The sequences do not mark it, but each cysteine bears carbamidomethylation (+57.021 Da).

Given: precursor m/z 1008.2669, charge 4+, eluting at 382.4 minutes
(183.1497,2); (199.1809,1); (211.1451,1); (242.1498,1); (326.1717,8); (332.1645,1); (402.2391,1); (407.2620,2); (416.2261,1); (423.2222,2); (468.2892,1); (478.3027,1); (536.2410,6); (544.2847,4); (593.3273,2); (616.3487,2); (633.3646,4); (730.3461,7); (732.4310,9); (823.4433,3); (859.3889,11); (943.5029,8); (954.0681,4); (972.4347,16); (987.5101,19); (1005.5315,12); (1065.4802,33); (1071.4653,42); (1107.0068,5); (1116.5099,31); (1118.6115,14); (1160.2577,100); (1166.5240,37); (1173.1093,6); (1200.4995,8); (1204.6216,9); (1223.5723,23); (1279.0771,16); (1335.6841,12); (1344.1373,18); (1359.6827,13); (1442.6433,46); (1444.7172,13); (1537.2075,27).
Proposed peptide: LLPLDPPLVADSILQLTTWGGHHLGGGAEPDEGEGAGPSR
Probability correct: 90%
Not ruled out: none
Mods: none
Cleavages seen: 10 of 39
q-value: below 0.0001
Protein: Uncharacterized protein (BN1205_052350, B9QH98)
Organism: Toxoplasma gondii
Residues whose order the peaks leave open: L1-D5, P6-L16, G20-A28, P30-D31, G33-E34, G35-A36, G37-R40
Assigned peaks: 1160.2577: y35^3+, 1071.4653: y11, 1166.5240: y24^2+, 1065.4802: y22^2+, 972.4347: y21^2+, 859.3889: y9, 326.1717: PLD internal, 1200.4995: y12, 730.3461: y8, 536.2410: y11^2+, 1107.0068: y23-18^2+, 633.3646: PLDPPL internal, 544.2847: y6, 593.3273: PPLVAD internal, 183.1497: LP-28 internal, 423.2222: PLDP internal, 478.3027: PPLVA internal, 211.1451: LP internal, 199.1809: a2, 242.1498: LQ internal, 416.2261: y4

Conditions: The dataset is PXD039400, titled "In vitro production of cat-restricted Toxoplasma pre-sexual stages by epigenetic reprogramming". The study's record names Homo sapiens and Toxoplasma gondii RH. Experimental condition: strain: RH AP2XII-1 mAID / AP2XI-2 mAID; material: infected human foreskin fibroblast cells; genotype: AP2XII-1 and AP2XI-2 conditional double knockdown (auxin-inducible degron); treatment: indole-3-acetic acid (AP2 depletion); time: 48 h; medium: DMEM with 10% fetal bovine serum. Digested with trypsin. Mass spectrometer: Q Exactive HF.